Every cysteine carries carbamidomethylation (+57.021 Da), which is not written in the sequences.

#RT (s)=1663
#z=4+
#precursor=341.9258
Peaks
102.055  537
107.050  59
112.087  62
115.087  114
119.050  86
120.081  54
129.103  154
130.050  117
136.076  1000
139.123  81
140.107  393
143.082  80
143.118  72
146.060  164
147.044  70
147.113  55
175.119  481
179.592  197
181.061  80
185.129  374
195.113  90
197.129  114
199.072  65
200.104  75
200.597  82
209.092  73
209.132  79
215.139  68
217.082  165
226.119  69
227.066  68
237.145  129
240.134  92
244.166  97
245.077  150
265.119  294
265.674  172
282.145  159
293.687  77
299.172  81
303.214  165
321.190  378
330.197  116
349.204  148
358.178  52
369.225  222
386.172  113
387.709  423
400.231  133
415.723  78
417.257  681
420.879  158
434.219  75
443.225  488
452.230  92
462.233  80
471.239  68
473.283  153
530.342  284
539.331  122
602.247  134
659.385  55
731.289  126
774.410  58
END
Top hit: (+43.01)-VRYEDEINKR
Estimated confidence: strong
Elemental formula: C57H93N19O20 | Mass error: -7.6 ppm | Source protein: Keratin, type II cytoskeletal 75 (KRT75, O95678) | Position in protein: 237-246 | Protein's organism: Homo sapiens | Observed mass: 1363.674 Da
Peak annotations: E immonium 102.06, R-NH3 immonium 112.09, a1 115.09, Y immonium 136.08, b1 143.08, y1 175.12, y3 2+ 209.13, int(ED-CO) 217.08, int(ED-H2O) 227.07, int(ED) 245.08, y4 2+ 265.67, y2 303.21, y5-H2O 2+ 321.19, y5 2+ 330.20, y6 2+ 387.71, y3-NH3 400.23, y3 417.26, y7-H2O 2+ 443.23, y7 2+ 452.23, y4 530.34, y5 659.39, y6 774.41

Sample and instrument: The specimen is from Homo sapiens. Digest: trypsin. Spectra were acquired by HCD fragmentation.